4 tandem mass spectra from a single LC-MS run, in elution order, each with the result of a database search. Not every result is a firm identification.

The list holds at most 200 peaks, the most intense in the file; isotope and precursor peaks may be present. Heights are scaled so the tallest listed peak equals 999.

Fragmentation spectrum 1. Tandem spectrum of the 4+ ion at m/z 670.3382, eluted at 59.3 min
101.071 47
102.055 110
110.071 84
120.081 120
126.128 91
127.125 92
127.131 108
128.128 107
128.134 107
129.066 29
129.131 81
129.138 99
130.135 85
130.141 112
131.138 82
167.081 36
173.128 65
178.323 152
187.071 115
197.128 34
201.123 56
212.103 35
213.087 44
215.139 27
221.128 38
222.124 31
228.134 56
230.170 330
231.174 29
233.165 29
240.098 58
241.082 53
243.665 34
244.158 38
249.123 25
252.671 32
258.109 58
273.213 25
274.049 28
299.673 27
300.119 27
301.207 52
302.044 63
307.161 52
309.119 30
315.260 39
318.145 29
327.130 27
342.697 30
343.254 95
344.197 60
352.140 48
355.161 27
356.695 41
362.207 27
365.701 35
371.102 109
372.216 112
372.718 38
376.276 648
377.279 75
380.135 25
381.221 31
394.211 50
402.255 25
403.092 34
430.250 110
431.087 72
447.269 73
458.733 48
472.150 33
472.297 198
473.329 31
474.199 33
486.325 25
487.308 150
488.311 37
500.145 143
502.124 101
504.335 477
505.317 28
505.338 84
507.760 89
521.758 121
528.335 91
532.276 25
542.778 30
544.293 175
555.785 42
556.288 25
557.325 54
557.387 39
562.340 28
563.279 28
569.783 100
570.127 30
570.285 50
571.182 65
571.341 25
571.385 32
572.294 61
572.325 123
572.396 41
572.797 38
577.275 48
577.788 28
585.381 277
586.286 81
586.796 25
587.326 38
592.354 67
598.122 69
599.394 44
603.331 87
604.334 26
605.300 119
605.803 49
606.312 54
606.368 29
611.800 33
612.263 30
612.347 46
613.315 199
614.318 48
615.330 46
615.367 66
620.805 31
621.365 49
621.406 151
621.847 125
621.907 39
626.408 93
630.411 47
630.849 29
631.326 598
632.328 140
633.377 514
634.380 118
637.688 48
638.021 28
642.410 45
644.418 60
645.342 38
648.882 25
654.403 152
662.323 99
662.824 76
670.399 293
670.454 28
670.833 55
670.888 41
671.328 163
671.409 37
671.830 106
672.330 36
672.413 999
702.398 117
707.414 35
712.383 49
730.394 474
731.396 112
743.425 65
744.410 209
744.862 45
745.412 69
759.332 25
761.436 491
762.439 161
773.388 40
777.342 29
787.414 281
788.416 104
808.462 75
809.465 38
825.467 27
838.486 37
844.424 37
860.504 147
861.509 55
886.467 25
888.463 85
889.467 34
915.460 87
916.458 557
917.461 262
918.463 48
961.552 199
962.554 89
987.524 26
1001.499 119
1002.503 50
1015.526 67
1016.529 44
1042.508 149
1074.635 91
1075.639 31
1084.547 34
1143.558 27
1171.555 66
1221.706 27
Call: [TMT6plex]-AENSVGEVS[Phospho]SSTFLTVQEQK[TMT6plex]
Probability correct: 0.40
Could also be: [TMT6plex]-AENSVGEVSS[Phospho]STFLTVQEQK[TMT6plex] 0.30; [TMT6plex]-AENSVGEVSSS[Phospho]TFLTVQEQK[TMT6plex] 0.20; [TMT6plex]-AENSVGEVSSST[Phospho]FLTVQEQK[TMT6plex] 0.10
Fragment ions (first sequence): 101.071 [imm. Q]; 102.055 [imm. E]; 120.081 [imm. F]; 126.128 [tag reporter]; 127.125 [tag reporter]; 127.131 [tag reporter]; 128.128 [tag reporter]; 128.134 [tag reporter]; 129.131 [tag reporter]; 129.138 [tag reporter]; 130.135 [tag reporter]; 130.141 [tag reporter]; 131.138 [tag reporter]; 173.128 [internal TV-CO]; 187.071 [internal GE]; 197.128 [internal LT-H2O]; 201.123 [internal TV]; 215.139 [internal LT]; 221.128 [internal TF-CO]; 228.134 [internal VQ]; 230.170 [intact tag]; 231.174 [intact tag M+1]; 240.098 [internal QE-H2O]; 244.158 [y2-NH3++]; 249.123 [internal TF]; 252.671 [y2++]; 258.109 [internal QE]; 273.213 [a1]; 301.207 [b1]; 344.197 [internal TFL-H2O]; 362.207 [internal TFL]; 372.216 [y4-H2O++]; 372.718 [y4-H2O++ M+1]; 376.276 [y1]; 377.279 [y1 M+1]; 381.221 [y4++]; 402.255 [a2]; 430.250 [b2]; 486.325 [y2-H2O]; 487.308 [y2-NH3]; 488.311 [y2-NH3 M+1]; 504.335 [y2]; 505.338 [y2 M+1]; 544.293 [b3]; 603.331 [a4]; 604.334 [a4 M+1]; 613.315 [b4-H2O]; 614.318 [b4-H2O M+1]; 615.367 [y3-H2O]; 631.326 [b4]; 632.328 [b4 M+1]; 633.377 [y3]; 634.380 [y3 M+1]; 702.398 [a5]; 712.383 [b5-H2O]; 730.394 [b5]; 731.396 [b5 M+1]; 743.425 [y4-H2O]; 744.410 [y4-NH3]; 745.412 [y4-NH3 M+1]; 761.436 [y4]; 762.439 [y4 M+1]; 787.414 [b6]; 788.416 [b6 M+1]; 860.504 [y5]; 861.509 [y5 M+1]; 888.463 [a7]; 889.467 [a7 M+1]; 916.458 [b7]; 917.461 [b7 M+1]; 918.463 [b7 M+2]; 961.552 [y6]; 962.554 [y6 M+1]; 1015.526 [b8]; 1016.529 [b8 M+1]; 1074.635 [y7]; 1075.639 [y7 M+1]; 1084.547 [b9-H3PO4]; 1221.706 [y8]

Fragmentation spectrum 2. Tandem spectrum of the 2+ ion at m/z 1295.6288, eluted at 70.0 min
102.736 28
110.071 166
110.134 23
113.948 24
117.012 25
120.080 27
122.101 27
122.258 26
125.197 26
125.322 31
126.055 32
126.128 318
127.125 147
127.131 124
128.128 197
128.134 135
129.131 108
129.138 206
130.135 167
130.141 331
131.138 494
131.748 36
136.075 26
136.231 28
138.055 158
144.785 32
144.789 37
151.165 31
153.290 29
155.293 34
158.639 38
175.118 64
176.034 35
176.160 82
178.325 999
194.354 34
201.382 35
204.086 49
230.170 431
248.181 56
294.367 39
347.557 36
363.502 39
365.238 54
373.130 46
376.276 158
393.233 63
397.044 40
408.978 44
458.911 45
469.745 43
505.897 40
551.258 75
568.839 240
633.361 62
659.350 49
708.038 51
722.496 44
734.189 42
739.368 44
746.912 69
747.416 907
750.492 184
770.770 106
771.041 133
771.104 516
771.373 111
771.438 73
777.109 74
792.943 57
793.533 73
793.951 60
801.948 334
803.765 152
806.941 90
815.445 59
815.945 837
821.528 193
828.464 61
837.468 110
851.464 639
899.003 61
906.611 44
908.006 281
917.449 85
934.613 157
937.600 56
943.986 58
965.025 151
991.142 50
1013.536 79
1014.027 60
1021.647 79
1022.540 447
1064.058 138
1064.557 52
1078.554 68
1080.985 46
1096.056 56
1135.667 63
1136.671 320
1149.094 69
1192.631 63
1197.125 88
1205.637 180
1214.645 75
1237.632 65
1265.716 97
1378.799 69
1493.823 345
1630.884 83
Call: [TMT6plex]-YK[TMT6plex]AISDELDHALNDM[Oxidation]TS[Phospho]I
Probability correct: 0.75
Could also be: [TMT6plex]-YK[TMT6plex]AISDELDHALNDM[Oxidation]T[Phospho]SI 0.25
Fragment ions (first sequence): 110.071 [imm. H]; 126.128 [tag reporter]; 127.125 [tag reporter]; 127.131 [tag reporter]; 128.128 [tag reporter]; 128.134 [tag reporter]; 129.131 [tag reporter]; 129.138 [tag reporter]; 130.135 [tag reporter]; 130.141 [tag reporter]; 131.138 [tag reporter]; 136.075 [imm. Y]; 230.170 [intact tag]; 365.238 [a1]; 393.233 [b1]; 722.496 [a2]; 747.416 [b9++]; 750.492 [b2]; 793.533 [a3]; 806.941 [b10-H2O++]; 815.945 [b10++]; 821.528 [b3]; 851.464 [b11++]; 899.003 [b12-H2O++]; 906.611 [a4]; 908.006 [b12++]; 934.613 [b4]; 965.025 [b13++]; 1013.536 [b14-H2O++]; 1021.647 [b5]; 1022.540 [b14++]; 1096.056 [b15++]; 1136.671 [b6]; 1265.716 [b7]; 1378.799 [b8]; 1493.823 [b9]; 1630.884 [b10]

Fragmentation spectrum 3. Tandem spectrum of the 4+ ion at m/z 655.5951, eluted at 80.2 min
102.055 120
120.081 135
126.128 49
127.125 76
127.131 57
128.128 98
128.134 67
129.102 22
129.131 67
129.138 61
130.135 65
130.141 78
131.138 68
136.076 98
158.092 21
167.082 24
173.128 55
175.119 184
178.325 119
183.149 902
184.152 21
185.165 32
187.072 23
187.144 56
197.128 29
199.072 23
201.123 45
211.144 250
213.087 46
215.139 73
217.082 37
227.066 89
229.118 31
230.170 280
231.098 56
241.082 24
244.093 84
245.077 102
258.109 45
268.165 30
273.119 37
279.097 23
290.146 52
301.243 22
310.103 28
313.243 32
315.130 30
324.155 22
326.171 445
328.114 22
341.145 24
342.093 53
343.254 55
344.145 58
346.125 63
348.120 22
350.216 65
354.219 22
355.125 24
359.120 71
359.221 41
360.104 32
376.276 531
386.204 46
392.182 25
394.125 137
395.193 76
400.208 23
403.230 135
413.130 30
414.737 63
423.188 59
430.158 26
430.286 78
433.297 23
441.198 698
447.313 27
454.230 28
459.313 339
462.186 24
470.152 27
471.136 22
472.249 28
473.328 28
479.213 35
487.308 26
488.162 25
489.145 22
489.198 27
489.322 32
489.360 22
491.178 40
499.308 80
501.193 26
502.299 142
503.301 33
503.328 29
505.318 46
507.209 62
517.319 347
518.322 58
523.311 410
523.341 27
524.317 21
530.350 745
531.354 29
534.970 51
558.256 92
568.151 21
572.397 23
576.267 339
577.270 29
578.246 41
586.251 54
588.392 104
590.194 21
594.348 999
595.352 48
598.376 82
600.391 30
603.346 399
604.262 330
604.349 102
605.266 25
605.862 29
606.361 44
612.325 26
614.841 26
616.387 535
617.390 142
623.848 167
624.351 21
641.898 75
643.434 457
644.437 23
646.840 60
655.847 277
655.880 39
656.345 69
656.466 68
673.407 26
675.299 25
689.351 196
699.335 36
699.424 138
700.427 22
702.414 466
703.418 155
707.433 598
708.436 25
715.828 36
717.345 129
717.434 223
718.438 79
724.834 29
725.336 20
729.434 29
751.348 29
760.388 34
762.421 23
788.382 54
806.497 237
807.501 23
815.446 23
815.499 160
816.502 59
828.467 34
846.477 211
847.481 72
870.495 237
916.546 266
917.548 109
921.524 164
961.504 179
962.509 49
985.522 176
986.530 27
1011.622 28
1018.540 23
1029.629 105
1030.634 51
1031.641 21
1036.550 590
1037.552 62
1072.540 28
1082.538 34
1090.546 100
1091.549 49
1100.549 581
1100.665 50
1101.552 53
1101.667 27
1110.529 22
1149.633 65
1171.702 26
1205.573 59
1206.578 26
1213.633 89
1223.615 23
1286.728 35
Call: [TMT6plex]-LSSVTEDEDQDAALTIVTVLDR
Probability correct: 0.99
Could also be: none found
Bonds covered: 21 of 21
Fragment ions: 102.055 [imm. E]; 126.128 [tag reporter]; 127.125 [tag reporter]; 127.131 [tag reporter]; 128.128 [tag reporter]; 128.134 [tag reporter]; 129.131 [tag reporter]; 129.138 [tag reporter]; 130.135 [tag reporter]; 130.141 [tag reporter]; 131.138 [tag reporter]; 158.092 [y1-NH3]; 175.119 [y1]; 230.170 [intact tag]; 258.109 [internal DAA]; 273.119 [y2-NH3]; 290.146 [y2]; 315.130 [internal QDA]; 328.114 [internal TED-H2O]; 342.093 [internal DED-H2O]; 343.254 [b1]; 346.125 [internal TED]; 359.120 [internal DQD]; 360.104 [internal DED]; 386.204 [y3-NH3]; 403.230 [y3]; 430.158 [internal DQDA]; 430.286 [b2]; 488.162 [internal DEDQ]; 489.145 [internal EDED]; 489.322 [a3]; 499.308 [b3-H2O]; 502.299 [y4]; 503.301 [y4 M+1]; 517.319 [b3]; 518.322 [b3 M+1]; 588.392 [a4]; 598.376 [b4-H2O]; 603.346 [y5]; 604.349 [y5 M+1]; 616.387 [b4]; 617.390 [b4 M+1]; 699.424 [b5-H2O]; 700.427 [b5-H2O M+1]; 702.414 [y6]; 703.418 [y6 M+1]; 717.434 [b5]; 718.438 [b5 M+1]; 815.499 [y7]; 816.502 [y7 M+1]; 828.467 [b6-H2O]; 846.477 [b6]; 847.481 [b6 M+1]; 916.546 [y8]; 917.548 [y8 M+1]; 961.504 [b7]; 962.509 [b7 M+1]; 1011.622 [y9-H2O]; 1029.629 [y9]; 1030.634 [y9 M+1]; 1031.641 [y9 M+2]; 1072.540 [b8-H2O]; 1090.546 [b8]; 1091.549 [b8 M+1]; 1100.665 [y10]; 1101.667 [y10 M+1]; 1171.702 [y11]; 1205.573 [b9]; 1206.578 [b9 M+1]; 1286.728 [y12]

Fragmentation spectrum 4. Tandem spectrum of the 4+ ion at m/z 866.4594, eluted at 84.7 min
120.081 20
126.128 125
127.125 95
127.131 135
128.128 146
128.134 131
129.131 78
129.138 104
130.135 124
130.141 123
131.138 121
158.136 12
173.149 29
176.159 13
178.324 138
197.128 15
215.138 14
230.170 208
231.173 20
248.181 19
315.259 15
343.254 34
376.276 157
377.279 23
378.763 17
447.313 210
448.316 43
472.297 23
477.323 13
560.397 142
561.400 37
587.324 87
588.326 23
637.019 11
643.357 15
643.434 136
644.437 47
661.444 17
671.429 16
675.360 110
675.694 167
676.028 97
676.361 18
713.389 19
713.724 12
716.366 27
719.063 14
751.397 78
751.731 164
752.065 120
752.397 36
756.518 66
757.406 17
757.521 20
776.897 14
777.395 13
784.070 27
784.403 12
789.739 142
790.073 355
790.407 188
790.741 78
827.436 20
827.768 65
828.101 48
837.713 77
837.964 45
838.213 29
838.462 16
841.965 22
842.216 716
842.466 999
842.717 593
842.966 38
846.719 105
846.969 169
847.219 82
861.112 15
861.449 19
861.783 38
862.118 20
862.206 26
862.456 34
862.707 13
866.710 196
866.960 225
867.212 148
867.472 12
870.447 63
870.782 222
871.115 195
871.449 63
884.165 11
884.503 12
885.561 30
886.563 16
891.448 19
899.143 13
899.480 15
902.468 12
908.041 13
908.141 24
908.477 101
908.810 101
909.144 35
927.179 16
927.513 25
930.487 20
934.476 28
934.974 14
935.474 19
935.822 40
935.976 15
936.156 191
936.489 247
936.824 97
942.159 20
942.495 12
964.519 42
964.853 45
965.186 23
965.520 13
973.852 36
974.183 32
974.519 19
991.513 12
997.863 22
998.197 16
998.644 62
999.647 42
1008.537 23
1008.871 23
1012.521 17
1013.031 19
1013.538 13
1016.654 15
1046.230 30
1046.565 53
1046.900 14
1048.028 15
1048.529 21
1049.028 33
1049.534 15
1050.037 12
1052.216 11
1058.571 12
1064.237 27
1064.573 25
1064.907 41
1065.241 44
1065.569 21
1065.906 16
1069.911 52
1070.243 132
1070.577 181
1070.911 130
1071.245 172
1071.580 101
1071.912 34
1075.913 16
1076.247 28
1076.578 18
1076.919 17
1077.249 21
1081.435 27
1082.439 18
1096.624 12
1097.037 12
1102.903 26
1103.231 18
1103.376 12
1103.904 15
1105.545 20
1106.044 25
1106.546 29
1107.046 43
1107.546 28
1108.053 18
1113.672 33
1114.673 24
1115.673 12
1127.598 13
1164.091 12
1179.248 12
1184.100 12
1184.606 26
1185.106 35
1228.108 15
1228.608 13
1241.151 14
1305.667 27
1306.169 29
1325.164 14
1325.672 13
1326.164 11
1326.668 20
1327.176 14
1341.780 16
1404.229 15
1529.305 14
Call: [TMT6plex]-LEDEC[Methylthio]SELK[TMT6plex]K[TMT6plex]DIDDLELT[Phospho]LAK[TMT6plex]
Probability correct: 0.99
Could also be: none found
Bonds covered: 15 of 20
Fragment ions: 126.128 [tag reporter]; 127.125 [tag reporter]; 127.131 [tag reporter]; 128.128 [tag reporter]; 128.134 [tag reporter]; 129.131 [tag reporter]; 129.138 [tag reporter]; 130.135 [tag reporter]; 130.141 [tag reporter]; 131.138 [tag reporter]; 230.170 [intact tag]; 231.173 [intact tag M+1]; 315.259 [a1]; 343.254 [b1]; 376.276 [y1]; 377.279 [y1 M+1]; 378.763 [y5-H3PO4++]; 447.313 [y2]; 448.316 [y2 M+1]; 472.297 [b2]; 560.397 [y3]; 561.400 [y3 M+1]; 587.324 [b3]; 588.326 [b3 M+1]; 637.019 [b10+++]; 643.434 [y4-H3PO4]; 644.437 [y4-H3PO4 M+1]; 675.360 [b11+++]; 675.694 [b11+++ M+1]; 676.028 [b11+++ M+2]; 676.361 [b11+++ M+3]; 716.366 [b4]; 751.397 [b13+++]; 751.731 [b13+++ M+1]; 752.065 [b13+++ M+2]; 752.397 [b13+++ M+3]; 756.518 [y5-H3PO4]; 757.521 [y5-H3PO4 M+1]; 789.739 [b14+++]; 790.073 [b14+++ M+1]; 790.407 [b14+++ M+2]; 790.741 [b14+++ M+3]; 827.436 [b15+++]; 841.965 [p-H3PO4++++]; 862.206 [p-NH3++++]; 862.456 [p-NH3++++ M+1]; 862.707 [p-NH3++++ M+2]; 870.447 [b16+++]; 885.561 [y6-H3PO4]; 886.563 [y6-H3PO4 M+1]; 908.141 [b17+++]; 998.644 [y7-H3PO4]; 999.647 [y7-H3PO4 M+1]; 1081.435 [b7]; 1082.439 [b7 M+1]; 1096.624 [y7]; 1113.672 [y8-H3PO4]; 1114.673 [y8-H3PO4 M+1]; 1115.673 [y8-H3PO4 M+2]; 1184.100 [b14++]; 1184.606 [b14++ M+1]; 1185.106 [b14++ M+2]; 1341.780 [y10-H3PO4]

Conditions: Taxon: Mus musculus. Conditions of this sample: strain: C57BL/6J; material: quadriceps muscle; extract: TiO2 phosphopeptide enrichment (acetyl-lysine flow-through); sex: male; mixed groups: young, aged, aged + Corylin, pooled reference. Cleaved with trypsin. Data were collected on Orbitrap Fusion Lumos.